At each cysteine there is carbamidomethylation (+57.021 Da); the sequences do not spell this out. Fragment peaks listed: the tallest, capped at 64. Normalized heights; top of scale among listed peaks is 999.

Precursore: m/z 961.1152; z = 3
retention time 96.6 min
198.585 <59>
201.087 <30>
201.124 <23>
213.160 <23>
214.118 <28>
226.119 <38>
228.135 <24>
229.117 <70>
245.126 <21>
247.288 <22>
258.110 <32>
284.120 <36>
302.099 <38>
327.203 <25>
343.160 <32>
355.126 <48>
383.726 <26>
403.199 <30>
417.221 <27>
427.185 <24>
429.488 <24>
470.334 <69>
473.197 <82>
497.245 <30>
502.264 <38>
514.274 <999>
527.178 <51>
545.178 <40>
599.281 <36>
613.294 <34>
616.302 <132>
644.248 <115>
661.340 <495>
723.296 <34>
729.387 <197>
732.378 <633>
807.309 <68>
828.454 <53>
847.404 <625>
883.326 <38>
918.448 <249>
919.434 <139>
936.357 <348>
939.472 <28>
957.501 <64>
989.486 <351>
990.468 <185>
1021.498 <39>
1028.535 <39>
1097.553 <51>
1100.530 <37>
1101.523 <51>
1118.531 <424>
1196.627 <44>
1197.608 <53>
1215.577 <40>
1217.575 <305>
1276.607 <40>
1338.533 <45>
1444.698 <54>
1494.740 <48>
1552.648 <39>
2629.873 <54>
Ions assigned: 417.221 = y4, 514.274 = y5 +P, 661.340 = y6 +F, 732.378 = y7 +A, 847.404 = y8 +D, 918.448 = y9 +A, 989.486 = y10 +A, 1118.531 = y11 +E, 1217.575 = y12 +V, 1444.698 = y14 +NL, 302.099 = b3 +GDE, 545.178 = b6 +GGE, 644.248 = b7 +V, 807.309 = b8 +Y, 936.357 = b9 +E, 1338.533 = b13, 497.245 = y5-NH3, 1100.530 = y11-H2O, 527.178 = b6-H2O, 201.087 = internal EA, 201.124 = internal EV-CO, 213.160 = internal LV, 214.118 = internal VN, 226.119 = internal PQ, 228.135 = internal NL, 229.117 = internal EV, 245.126 = internal FP, 258.110 = internal AAD, 327.203 = internal VNL, 343.160 = internal GGEV, 403.199 = internal PGTF, 502.264 = internal PGTFV
Sequence: GDEGGEVYEPGTFVNLVEAADAFPQGGR, probability 0.99
Modifications: none; Theoretical neutral mass: 2880.3202 Da; Precursor error: +1.2 ppm; Matched intensity: 75%; Taxon: Sordaria macrospora

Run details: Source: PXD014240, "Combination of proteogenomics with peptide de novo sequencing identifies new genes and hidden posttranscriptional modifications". Source organism: Sordaria macrospora. Recorded for this sample: strain: R19027 (wild type); genotype: wild type; genome: PRJNA391581; material: mycelium; time: 7 days; medium: BMM liquid medium; method: trypsin digestion, pH 8. The peptides result from digestion with trypsin.